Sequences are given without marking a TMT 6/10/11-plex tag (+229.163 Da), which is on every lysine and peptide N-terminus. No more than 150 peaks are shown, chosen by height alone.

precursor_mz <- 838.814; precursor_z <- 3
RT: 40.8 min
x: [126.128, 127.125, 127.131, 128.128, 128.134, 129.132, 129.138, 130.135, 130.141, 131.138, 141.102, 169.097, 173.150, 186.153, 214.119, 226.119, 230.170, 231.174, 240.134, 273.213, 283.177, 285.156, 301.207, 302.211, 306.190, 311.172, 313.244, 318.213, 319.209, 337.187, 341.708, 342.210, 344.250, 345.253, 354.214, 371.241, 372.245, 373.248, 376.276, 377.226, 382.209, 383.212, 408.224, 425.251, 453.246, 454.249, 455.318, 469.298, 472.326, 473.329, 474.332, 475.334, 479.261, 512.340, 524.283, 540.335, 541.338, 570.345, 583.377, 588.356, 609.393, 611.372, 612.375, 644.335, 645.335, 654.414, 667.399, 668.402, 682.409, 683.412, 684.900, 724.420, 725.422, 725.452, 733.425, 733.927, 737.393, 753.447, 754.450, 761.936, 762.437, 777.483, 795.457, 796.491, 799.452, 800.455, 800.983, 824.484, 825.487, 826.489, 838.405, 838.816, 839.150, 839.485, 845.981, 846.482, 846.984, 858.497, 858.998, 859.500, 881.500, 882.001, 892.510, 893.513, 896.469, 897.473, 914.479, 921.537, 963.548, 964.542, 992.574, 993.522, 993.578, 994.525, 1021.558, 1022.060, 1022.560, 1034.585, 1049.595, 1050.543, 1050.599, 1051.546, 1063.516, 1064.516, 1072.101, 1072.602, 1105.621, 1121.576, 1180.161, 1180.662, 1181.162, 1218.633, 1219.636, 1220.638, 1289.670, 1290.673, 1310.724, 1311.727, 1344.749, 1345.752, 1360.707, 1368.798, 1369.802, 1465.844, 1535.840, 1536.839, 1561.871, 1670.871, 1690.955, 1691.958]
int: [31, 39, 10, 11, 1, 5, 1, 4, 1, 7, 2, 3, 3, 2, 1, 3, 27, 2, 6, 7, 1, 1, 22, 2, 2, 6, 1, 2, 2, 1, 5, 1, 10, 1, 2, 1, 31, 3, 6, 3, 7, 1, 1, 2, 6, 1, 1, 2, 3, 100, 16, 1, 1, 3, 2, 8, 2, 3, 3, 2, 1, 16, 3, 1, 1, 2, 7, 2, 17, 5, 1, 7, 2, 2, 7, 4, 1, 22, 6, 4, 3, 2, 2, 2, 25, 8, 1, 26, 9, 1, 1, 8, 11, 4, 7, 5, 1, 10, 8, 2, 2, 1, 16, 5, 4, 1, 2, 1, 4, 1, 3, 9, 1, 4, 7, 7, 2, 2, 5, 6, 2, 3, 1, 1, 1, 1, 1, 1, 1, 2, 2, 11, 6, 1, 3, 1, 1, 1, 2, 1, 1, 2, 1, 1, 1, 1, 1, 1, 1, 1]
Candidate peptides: {"AAPAAAAAPAGPPKDPNDPK": "99%"}
Mods: only the fixed ones
Chemical formula: C104[13C]12H187N26[15N]3O32
Calculated mass: 2513.4211 Da
Intensity explained: 83%
Backbone bonds with an ion: 17 of 19
Protein: Troponin I (wupA, P36188)
Stretches of unproven order: P13-K14, P16-N17
Fragment matches: 473.329 y2 | 127.125 reporter ion | 372.245 b2 | 126.128 reporter ion | 230.170 intact tag | 824.484 b8 | 799.452 y5 | 753.447 b7 | 301.207 b1 | 682.409 b6 | 611.372 b5 | 474.332 y2 iso1 | 128.128 reporter ion | 839.150 precursor³⁺ iso1 | 127.131 reporter ion | 858.497 b15²⁺ | 344.250 a2 | 825.487 b8 iso1 | 540.335 b4 | 838.816 precursor³⁺ | 858.998 b15²⁺ iso1 | 800.455 y5 iso1 | 845.981 y12²⁺ | 1022.060 b18²⁺ iso1 | 1021.558 b18²⁺ | 273.213 a1 | 131.138 reporter ion | 667.399 internal-PPKD | 382.209 internal-PAAAA | 724.420 y9-H2O²⁺ | 733.425 y9²⁺ | 376.276 y1 | 754.450 b7 iso1 | 311.172 internal-APAA | 240.134 internal-APA | 453.246 internal-PAAAAA | 846.482 y12²⁺ iso1 | 129.132 reporter ion | 1049.595 b11 | 683.412 b6 iso1 | 839.485 precursor³⁺ iso2 | 130.135 reporter ion | 896.469 y6-H2O | 733.927 y9²⁺ iso1 | 761.936 y10²⁺ | 992.574 b10 | 169.097 internal-AP | 612.375 b5 iso1 | 583.377 a5 | 373.248 b2 iso1 | 762.437 y10²⁺ iso1 | 226.119 internal-PAG | 570.345 y3-H2O | 512.340 a4 | 777.483 internal-PAGPPK | 914.479 y6 | 859.500 b15²⁺ iso2 | 588.356 y3 | 654.414 a6 | 1022.560 b18²⁺ iso2 | 881.500 y13²⁺ | 1050.599 b11 iso1 | 302.211 b1 iso1 | 796.491 a8 | 231.174 intact tag iso1 | 668.402 internal-PPKD iso1 | 141.102 internal-AP-CO | 541.338 b4 iso1 | 469.298 b3 | 725.452 a7 | 1368.798 y8 | 128.134 reporter ion | 897.473 y6-H2O iso1 | 800.983 b14²⁺ | 129.138 reporter ion | 993.578 b10 iso1 | 285.156 internal-AAAA | 1465.844 y9 | 214.119 internal-AAA | 1690.955 y12 | 684.900 y8²⁺ | 846.984 y12²⁺ iso2 | 1691.958 y12 iso1 | 882.001 y13²⁺ iso1 | 1072.101 y18²⁺ | 1072.602 y18²⁺ iso1 | 475.334 y2 iso2 | 130.141 reporter ion | 921.537 b9 | 455.318 y2-H2O | 454.249 internal-PAAAAA iso1 | 345.253 a2 iso1 | 826.489 b8 iso2 | 609.393 internal-GPPK | 1369.802 y8 iso1 | 383.212 internal-PAAAA iso1

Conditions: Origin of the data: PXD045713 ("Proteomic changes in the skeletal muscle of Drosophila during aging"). The sample under study is from Drosophila melanogaster. Sample conditions: run type: fraction series; strain: w1118; material: thorax (skeletal muscle), male; mixed conditions: age 1 week and 8 weeks; fraction: 15. Proteolysis was carried out with trypsin. Fragmentation: HCD; instrument: Orbitrap Fusion.